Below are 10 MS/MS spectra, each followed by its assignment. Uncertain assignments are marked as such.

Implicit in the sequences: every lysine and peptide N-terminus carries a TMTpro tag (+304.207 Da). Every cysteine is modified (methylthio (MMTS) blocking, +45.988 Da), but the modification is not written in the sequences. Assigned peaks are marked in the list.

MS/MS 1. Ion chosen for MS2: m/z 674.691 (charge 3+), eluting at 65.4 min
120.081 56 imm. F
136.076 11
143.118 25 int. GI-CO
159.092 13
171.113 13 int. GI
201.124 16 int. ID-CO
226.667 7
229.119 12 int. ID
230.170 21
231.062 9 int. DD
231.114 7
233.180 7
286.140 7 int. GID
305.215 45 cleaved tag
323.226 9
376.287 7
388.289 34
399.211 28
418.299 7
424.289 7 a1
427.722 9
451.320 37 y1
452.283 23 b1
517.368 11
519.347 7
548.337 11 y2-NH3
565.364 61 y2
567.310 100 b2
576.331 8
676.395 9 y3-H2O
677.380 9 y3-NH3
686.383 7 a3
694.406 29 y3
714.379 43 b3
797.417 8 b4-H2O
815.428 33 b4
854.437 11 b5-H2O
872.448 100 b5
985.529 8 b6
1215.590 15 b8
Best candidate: FDFTGIDDLENK
Match confidence: 99%

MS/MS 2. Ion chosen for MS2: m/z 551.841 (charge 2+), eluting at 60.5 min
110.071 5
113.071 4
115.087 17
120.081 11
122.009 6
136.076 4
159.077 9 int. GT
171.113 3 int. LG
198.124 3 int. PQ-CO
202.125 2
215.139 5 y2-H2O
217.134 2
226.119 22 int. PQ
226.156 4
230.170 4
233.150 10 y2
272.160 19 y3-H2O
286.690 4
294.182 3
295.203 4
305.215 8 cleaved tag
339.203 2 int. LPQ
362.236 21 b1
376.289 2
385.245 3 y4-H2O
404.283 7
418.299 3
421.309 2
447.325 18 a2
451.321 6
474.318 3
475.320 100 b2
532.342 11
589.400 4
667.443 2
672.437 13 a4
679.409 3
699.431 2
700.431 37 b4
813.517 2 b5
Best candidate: GLPQLGTL
Match confidence: 98%

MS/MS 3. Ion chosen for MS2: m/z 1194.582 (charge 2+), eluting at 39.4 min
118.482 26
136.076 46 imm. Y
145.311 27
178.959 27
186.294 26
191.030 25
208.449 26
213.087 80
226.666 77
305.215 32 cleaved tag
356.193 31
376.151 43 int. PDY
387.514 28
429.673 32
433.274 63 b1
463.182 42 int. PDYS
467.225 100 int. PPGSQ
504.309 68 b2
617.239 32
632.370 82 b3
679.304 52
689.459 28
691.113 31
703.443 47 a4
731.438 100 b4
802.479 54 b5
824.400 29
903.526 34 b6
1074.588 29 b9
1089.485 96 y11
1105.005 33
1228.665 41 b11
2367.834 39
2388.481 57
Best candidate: QAQVATGGGPGAPPGSQPDYSAA
Match confidence: 90%

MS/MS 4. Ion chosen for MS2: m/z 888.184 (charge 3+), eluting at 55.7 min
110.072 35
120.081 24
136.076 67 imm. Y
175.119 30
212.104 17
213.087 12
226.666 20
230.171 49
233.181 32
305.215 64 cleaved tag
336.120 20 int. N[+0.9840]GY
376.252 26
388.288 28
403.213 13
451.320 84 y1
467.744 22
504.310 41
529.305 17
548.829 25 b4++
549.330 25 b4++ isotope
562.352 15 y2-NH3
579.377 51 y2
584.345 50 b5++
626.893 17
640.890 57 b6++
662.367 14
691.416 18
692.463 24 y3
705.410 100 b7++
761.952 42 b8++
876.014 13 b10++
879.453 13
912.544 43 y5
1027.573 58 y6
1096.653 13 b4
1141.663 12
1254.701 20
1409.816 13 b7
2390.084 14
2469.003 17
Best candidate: TKEEALELIN[+0.9840]GYIQK
Match confidence: 99%

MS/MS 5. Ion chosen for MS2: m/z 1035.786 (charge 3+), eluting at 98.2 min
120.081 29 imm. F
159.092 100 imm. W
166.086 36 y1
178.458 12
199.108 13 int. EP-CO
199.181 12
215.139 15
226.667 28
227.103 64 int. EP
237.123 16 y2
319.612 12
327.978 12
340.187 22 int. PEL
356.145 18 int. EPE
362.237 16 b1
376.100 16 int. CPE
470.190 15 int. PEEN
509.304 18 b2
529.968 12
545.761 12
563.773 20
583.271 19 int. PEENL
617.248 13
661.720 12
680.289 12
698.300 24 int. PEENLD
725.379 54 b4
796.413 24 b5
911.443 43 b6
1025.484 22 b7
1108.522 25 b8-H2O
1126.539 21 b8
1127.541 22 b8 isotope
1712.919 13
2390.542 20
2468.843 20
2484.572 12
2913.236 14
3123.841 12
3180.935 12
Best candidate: GFTDADNTWEPEENLDCPELIEAF
Match confidence: 90%

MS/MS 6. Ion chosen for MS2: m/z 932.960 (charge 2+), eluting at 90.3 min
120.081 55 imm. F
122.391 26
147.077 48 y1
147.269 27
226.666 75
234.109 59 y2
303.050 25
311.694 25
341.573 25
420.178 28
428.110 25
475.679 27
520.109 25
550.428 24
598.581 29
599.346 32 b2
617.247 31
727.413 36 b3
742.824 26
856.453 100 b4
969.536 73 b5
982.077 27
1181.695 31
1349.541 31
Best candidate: FFQELFDSELASQ
Match confidence: 99%

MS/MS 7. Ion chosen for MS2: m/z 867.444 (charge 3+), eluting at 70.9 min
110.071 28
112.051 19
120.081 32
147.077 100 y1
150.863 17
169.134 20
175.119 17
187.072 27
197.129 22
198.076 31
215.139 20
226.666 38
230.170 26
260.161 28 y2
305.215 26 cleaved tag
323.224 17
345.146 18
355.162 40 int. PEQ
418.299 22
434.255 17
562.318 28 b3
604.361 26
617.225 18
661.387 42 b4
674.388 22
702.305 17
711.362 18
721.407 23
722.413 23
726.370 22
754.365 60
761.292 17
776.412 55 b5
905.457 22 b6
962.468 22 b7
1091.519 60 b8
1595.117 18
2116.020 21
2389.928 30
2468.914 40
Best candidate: GEAVDEGEIAENLPEQEILIQ
Match confidence: 90%

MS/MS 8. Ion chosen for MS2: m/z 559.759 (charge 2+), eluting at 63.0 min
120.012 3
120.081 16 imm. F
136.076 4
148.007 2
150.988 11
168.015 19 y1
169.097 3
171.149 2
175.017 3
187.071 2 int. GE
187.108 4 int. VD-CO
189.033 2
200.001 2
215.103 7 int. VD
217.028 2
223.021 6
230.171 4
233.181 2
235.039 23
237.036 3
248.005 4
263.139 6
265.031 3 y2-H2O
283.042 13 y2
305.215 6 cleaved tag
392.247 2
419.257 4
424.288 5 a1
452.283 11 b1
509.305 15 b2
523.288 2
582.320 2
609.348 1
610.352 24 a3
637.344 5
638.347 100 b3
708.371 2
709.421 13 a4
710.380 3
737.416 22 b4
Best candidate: FGEVVDC
Match confidence: 99%

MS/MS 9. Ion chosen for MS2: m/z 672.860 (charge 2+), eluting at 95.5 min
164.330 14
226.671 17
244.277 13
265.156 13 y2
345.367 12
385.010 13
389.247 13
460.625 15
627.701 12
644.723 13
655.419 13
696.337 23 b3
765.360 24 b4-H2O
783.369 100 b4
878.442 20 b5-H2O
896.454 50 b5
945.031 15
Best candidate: CIESLIAVF
Match confidence: 99%

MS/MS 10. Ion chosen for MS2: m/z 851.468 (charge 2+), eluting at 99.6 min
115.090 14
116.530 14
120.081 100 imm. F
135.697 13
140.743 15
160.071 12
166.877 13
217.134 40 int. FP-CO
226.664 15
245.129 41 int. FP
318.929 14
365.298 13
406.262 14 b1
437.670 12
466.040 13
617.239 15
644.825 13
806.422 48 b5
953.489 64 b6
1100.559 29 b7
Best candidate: TLDDGFFPFIIL
Match confidence: 70%

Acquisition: Source organism: Homo sapiens. The sample: strain: LNCaP; material: nuclear lysate. Protease for the digest: trypsin. Spectra from Orbitrap Exploris 480, fragmentation method HCD.